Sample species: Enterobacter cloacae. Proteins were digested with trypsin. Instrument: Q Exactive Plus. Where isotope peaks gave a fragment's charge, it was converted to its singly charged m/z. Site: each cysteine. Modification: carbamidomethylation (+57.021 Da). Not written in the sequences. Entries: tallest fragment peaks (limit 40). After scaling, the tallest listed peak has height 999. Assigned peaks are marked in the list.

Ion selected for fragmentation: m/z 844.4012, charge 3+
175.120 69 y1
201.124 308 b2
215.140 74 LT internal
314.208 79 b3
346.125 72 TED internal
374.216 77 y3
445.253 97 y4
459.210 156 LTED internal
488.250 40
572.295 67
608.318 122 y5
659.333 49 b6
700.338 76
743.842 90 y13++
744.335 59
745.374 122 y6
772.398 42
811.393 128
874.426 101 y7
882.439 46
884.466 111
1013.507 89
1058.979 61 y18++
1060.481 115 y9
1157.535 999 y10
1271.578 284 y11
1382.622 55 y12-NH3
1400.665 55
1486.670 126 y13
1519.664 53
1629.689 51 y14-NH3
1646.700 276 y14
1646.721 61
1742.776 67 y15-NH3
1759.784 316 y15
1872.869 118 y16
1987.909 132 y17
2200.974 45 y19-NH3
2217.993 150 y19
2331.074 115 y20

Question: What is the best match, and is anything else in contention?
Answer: {"TVLTEDILCSQNPGEEHYAAQR": "99%"}

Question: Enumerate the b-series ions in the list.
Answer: b2, b3 and b6.

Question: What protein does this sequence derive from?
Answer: Nuclear transport factor 2 family protein (HWQ14_10585, A0A7H8UDS9), residues 72 to 93.